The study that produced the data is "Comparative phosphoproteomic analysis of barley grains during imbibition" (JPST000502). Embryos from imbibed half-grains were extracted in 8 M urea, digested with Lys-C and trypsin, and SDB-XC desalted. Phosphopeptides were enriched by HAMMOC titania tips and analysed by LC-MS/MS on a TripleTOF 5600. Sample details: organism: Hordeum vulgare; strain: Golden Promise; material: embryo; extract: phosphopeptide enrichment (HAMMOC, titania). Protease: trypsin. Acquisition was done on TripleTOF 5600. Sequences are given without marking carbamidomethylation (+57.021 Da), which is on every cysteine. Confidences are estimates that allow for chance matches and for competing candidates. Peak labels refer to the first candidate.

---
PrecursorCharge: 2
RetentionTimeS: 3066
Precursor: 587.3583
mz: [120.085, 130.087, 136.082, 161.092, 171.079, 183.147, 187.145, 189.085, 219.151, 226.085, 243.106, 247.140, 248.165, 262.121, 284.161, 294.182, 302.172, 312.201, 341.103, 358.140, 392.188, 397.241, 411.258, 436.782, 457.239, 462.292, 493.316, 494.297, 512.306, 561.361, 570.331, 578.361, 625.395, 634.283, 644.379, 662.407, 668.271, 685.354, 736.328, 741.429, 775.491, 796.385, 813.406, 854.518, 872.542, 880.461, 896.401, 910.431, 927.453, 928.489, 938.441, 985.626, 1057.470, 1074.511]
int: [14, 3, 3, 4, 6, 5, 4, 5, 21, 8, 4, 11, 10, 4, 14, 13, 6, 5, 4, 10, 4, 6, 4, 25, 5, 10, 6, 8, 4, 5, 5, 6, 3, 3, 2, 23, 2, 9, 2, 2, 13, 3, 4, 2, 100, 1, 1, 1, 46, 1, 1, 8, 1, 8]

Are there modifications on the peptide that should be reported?
No reportable modification.

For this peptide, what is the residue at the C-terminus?
Residue: lysine (K).

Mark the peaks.
248.165 y2 +TK; 462.292 y4 +TI; 561.361 y5 +V; 662.407 y6 +T; 775.491 y7 +L; 872.542 y8 +P; 436.782 y8++; 985.626 y9 +L; 493.316 y9++; 189.085 b2 +ST; 302.172 b3 +L; 512.306 b5 +PL; 130.087 y1-NH3; 171.079 b2-H2O; 284.161 b3-H2O; 494.297 b5-H2O; 161.092 a2; 578.361 p-H2O++; 411.258 int PLTV; 625.395 int PLTVTI

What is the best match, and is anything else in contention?
STLPLTVTITK
P(correct): 99%